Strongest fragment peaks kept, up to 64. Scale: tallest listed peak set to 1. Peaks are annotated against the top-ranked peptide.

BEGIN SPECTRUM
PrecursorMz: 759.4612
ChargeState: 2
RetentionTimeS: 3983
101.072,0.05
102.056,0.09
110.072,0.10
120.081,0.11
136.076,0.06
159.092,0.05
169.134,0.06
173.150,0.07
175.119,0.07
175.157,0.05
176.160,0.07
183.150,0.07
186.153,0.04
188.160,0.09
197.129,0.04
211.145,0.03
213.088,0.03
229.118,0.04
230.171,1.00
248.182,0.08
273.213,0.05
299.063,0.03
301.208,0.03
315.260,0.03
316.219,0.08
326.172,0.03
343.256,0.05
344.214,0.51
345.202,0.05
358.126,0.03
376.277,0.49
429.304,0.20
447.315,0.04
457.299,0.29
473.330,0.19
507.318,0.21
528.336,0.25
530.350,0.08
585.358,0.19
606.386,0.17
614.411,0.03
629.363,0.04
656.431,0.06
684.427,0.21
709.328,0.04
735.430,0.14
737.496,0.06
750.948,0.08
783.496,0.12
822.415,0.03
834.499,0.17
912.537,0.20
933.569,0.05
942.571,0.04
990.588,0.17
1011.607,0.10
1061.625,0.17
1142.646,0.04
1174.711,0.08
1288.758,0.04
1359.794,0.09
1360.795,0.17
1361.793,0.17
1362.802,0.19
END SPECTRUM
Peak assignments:
102.056 imm(E)
229.118 internal VE
230.171 intact tag
316.219 a1
344.214 b1
376.277 y1
429.304 a2
457.299 b2
507.318 y2
528.336 b3
585.358 b4
606.386 y3
656.431 a5
684.427 b5
735.430 y4
750.948 parent-NH3++
783.496 b6
834.499 y5
912.537 b7
933.569 y6
990.588 y7
1011.607 b8
1061.625 y8
1142.646 b9
1174.711 y9
Possible identities:
- [+229.1629]-NIAGVVEVMK[+229.1629] (0.99)
Chemical formula: C62[13C]8H122N14[15N]2O18S
Theoretical neutral mass: 1516.9053 Da
Mass error: +1.7 ppm
Intensity explained: 66%
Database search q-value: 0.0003
From protein: Leucine rich pentatricopeptide repeat containing (LRPPRC, I3IX21)
Neutral mass: 1516.908 Da
Order not fixed by the main ion series: none

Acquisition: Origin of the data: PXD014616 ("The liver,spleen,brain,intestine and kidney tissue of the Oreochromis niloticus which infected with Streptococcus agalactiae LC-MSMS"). Organism(s): Oreochromis niloticus niloticus. The sample: fraction: 5. enzyme=trypsin. Which instrument and fragmentation? Q Exactive and HCD.